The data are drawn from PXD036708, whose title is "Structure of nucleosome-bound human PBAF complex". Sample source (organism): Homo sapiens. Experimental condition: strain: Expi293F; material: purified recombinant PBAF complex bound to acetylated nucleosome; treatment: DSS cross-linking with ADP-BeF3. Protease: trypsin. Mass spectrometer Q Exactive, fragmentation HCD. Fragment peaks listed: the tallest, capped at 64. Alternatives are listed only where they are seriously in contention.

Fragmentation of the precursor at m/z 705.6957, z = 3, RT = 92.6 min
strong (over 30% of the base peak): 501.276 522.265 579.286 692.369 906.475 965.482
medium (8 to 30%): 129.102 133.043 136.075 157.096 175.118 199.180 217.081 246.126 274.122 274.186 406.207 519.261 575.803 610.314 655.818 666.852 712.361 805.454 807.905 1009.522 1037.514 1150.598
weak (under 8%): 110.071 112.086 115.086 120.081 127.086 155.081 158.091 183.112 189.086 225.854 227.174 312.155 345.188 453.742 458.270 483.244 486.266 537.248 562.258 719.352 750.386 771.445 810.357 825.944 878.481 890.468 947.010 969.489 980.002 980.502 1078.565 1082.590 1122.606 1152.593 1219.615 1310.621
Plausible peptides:
1. [+43.0058]-LSTRPPPNMIC[+57.0215]LLGPSYR (leaning)
Observed mass: 2114.065 Da
Fragment matches:
ion	m/z
y1+	175.118
y4+	522.265
y5+	579.286
y6+	692.369
y7+	805.454
y8+	965.482
y8++	483.244
y9+	1078.565
y14++	807.905
y17++	980.002
b1+	157.096
b4+	501.276
b8+	906.475
b8++	453.742
b9+	1037.514
b9++	519.261
b10+	1150.598
b10++	575.803
b11+	1310.621
b11++	655.818
b12++	712.361
y1-NH3+	158.091
y5-NH3+	562.258
a1+	129.102
a8+	878.481
a9+	1009.522
a10+	1122.606
internal-GP-CO	127.086
internal-GP	155.081
internal-ST	189.086
internal-LL-CO	199.180
internal-LL	227.174
internal-IC[+57.0215]-CO	246.126
internal-IC[+57.0215]	274.122
internal-STR	345.188
internal-PPPN	406.207
internal-PPPNM	537.248
imm(R-NH3)	112.086
imm(C(cam))	133.043
imm(Y)	136.075
y17++ isotope	980.502